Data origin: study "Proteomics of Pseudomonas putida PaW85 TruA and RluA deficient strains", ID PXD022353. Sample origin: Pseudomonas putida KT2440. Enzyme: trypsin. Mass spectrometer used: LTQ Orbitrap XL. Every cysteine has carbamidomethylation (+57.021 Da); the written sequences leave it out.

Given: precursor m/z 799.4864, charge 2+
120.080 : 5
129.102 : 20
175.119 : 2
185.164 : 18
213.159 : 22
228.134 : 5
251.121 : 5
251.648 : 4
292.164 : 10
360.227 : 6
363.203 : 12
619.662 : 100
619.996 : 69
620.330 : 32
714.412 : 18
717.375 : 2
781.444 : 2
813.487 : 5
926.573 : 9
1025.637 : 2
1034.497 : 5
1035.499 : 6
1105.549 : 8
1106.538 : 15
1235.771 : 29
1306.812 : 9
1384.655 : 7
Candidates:
1. YKAPLVLVPVTLER (99%)
Elemental formula: C76H128N18O19 | Calculated mass: 1596.9603 Da | Error: -1.3 ppm | Share of listed intensity explained: 22% | Backbone bonds with an ion: 7 of 13 | Source protein: DNA helicase-related protein (PP_3691, Q88GN0) | Species: Pseudomonas putida | Observed mass: 1596.958 Da
Fragment ions:
120.080 : 5 "unassigned"
129.102 : 20 "unassigned"
175.119 : 2 "y1"
185.164 : 18 "unassigned"
213.159 : 22 "unassigned"
228.134 : 5 "unassigned"
251.121 : 5 "unassigned"
251.648 : 4 "unassigned"
292.164 : 10 "b2"
360.227 : 6 "unassigned"
363.203 : 12 "b3"
619.662 : 100 "unassigned"
619.996 : 69 "unassigned"
620.330 : 32 "unassigned"
714.412 : 18 "y6"
717.375 : 2 "unassigned"
781.444 : 2 "unassigned"
813.487 : 5 "y7"
926.573 : 9 "y8"
1025.637 : 2 "y9"
1034.497 : 5 "unassigned"
1035.499 : 6 "unassigned"
1105.549 : 8 "unassigned"
1106.538 : 15 "unassigned"
1235.771 : 29 "y11"
1306.812 : 9 "y12"
1384.655 : 7 "unassigned"